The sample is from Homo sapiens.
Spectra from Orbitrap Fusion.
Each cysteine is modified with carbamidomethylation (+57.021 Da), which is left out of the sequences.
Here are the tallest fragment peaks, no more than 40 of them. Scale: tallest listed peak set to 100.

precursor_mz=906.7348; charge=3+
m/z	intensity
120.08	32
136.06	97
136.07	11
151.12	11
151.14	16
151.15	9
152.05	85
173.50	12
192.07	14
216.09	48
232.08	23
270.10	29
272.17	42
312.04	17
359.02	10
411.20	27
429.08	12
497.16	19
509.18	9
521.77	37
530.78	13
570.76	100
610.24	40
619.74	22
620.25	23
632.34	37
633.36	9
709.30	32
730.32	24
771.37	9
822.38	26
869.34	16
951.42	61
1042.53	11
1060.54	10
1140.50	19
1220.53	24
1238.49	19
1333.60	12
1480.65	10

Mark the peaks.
{"y2 +PR": 272.17, "y6": 730.32, "y10": 1238.49, "y10++": 619.74, "b4": 497.16, "b5 +I": 610.24, "b6 +V": 709.30, "b7 +L": 822.38, "b8 +E": 951.42, "b11 +PGD": 1220.53, "b12 +L": 1333.60, "b13 +F": 1480.65, "b20++": 1140.50, "y6-H3PO4": 632.34, "y10-H3PO4++": 570.76, "internal-PGD": 270.10, "internal-PPFS[Phospho]": 509.18, "imm. F": 120.08, "y10++ isotope": 620.25}

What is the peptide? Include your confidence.
* DDEHIVLEPGDLFPPFS[Phospho]PPPS[Phospho]PR 99%

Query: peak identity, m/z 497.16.
Identity of m/z 497.16: b4 - the first 4 residues (DDEH), charge 1+.

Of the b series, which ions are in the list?
b4, b5, b6, b7, b8, b11, b12, b13 and b20.